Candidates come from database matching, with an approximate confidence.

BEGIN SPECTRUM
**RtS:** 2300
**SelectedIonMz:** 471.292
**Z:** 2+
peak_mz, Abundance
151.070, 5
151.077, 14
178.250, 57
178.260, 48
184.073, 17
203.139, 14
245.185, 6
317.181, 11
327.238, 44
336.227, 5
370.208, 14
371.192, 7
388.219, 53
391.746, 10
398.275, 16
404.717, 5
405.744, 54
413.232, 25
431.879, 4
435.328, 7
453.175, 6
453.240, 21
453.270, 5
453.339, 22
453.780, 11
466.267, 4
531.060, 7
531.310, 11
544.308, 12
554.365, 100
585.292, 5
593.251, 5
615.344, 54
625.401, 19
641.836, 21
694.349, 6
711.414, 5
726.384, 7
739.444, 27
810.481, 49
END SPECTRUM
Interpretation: KVVAGVANAL
Estimated probability: 99%
PTMs: none | Chemical formula: C42H76N12O12 | Theoretical neutral mass: 940.5706 Da | Matched intensity: 58% | Bonds covered: 6 of 9 | Observed mass: 940.569 Da | Stretches of unproven order: K1-V3, G5-V6
Assigned peaks: 203.14 -> y2, 317.18 -> y3, 327.24 -> b3, 370.21 -> y4-H2O, 371.19 -> y4-NH3, 388.22 -> y4, 398.28 -> b4, 405.74 -> b9²⁺, 544.31 -> y6, 554.37 -> b6, 615.34 -> y7, 625.40 -> b7, 739.44 -> b8, 810.48 -> b9

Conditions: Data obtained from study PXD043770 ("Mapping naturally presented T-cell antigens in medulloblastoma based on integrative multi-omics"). Sample from Homo sapiens. Peptides analyzed as is, no protease digest. Spectra were acquired by CID fragmentation; the instrument was Orbitrap Fusion Lumos.